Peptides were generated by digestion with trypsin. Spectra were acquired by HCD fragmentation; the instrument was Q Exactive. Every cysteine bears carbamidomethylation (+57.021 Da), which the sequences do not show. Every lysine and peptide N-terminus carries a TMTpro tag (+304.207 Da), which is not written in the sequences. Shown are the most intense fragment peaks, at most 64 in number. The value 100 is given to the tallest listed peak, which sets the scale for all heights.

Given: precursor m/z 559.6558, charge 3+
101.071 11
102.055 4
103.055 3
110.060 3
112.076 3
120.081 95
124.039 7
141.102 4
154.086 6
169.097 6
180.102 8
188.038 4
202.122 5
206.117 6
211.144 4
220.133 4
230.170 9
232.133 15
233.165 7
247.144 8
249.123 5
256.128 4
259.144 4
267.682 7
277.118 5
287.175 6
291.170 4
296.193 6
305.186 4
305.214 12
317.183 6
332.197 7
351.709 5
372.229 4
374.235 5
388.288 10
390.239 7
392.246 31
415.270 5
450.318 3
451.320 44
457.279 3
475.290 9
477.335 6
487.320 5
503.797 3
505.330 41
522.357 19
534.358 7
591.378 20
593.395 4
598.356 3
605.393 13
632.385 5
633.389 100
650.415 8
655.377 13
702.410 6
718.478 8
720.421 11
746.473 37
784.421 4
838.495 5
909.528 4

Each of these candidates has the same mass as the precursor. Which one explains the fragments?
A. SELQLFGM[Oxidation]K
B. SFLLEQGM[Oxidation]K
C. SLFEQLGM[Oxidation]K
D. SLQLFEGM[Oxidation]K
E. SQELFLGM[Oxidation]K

Answer: D, SLQLFEGM[Oxidation]K.

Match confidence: 0.99
Matched peaks:
101.071: imm Q
102.055: imm E
120.081: imm F
249.123: int(FE-CO)
277.118: int(FE)
291.170: y_2-NH3(2+)
305.214: intact tag
392.246: b_1
451.320: y_1
477.335: a_2
487.320: b_2-H2O
505.330: b_2
534.358: y_2-CH4SO
591.378: y_3-CH4SO
598.356: y_2
605.393: a_3
633.389: b_3
655.377: y_3
718.478: a_4
720.421: y_4-CH4SO
746.473: b_4
784.421: y_4